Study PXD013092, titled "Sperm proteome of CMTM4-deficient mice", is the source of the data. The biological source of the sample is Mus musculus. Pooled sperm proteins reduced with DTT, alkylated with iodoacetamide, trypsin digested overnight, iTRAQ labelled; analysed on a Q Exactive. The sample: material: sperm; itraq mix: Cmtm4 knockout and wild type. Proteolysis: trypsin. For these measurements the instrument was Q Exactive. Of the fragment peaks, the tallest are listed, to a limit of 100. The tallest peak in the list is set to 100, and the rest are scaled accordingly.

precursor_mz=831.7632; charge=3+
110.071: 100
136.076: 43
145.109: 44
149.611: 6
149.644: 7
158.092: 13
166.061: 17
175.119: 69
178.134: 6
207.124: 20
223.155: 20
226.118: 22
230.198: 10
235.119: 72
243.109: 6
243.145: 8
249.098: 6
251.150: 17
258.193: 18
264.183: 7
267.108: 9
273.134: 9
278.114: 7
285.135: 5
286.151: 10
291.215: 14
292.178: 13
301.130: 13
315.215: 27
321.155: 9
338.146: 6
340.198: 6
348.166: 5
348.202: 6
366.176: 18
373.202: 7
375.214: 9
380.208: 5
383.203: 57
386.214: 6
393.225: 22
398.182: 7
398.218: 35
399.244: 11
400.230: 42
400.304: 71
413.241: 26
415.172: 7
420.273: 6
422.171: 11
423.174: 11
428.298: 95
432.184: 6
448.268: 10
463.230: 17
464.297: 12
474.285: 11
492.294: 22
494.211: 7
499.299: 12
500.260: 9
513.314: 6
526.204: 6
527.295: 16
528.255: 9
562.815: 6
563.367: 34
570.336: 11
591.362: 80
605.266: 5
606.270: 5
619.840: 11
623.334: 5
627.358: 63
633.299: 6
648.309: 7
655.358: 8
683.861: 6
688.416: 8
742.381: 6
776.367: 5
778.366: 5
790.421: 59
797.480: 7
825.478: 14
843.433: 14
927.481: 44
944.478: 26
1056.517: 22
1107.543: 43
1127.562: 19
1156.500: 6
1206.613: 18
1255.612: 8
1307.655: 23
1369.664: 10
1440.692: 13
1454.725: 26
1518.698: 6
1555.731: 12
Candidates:
- (itraq4)-LGLYPHIDANQAEHYGGIPQR | 99%
Monoisotopic mass: 2492.2682 Da | Matched intensity: 72% | Bonds covered: 19 of 20 | Protein's organism: Mus musculus | Precursor neutral mass: 2492.268 Da | Order not shown by the fragments: P19-Q20
Ions assigned:
  110.07 imm. H
  428.30 b3+
  591.36 b4+
  235.12 internal-PH
  400.30 a3+
  175.12 y1+
  627.36 y6+
  790.42 y7+
  383.20 y3-NH3+
  145.11 cleaved tag
  927.48 y8+
  136.08 imm. Y
  400.23 y3+
  563.37 a4+
  315.22 b2+
  413.24 b6++
  1056.52 y9+
  226.12 internal-PQ
  223.16 internal-HI-CO
  207.12 internal-PH-CO
  1127.56 y10+
  366.18 internal-HID
  258.19 b1+
  463.23 internal-PHID
  251.15 internal-HI
  527.30 b8++
  825.48 b6+
  843.43 b14-H2O++
  158.09 y1-NH3+
  301.13 internal-HY
  1440.69 y13+
  1555.73 y14+
  570.34 y5+
  619.84 b10++
  1369.66 y12+
  286.15 y2-NH3+
  230.20 a1+
  267.11 internal-EH
  273.13 internal-HY-CO
  688.42 b5+
  1255.61 y11+
  797.48 a6+
  278.11 internal-YGG
  648.31 internal-PHIDAN
  398.18 internal-YPH
  415.17 internal-HYGG
  338.15 internal-AEH
  683.86 b11++
  243.11 internal-NQ
  513.31 y4+
  249.10 internal-EH-H2O
  562.82 b9++
  348.20 internal-PHI
  778.37 y14++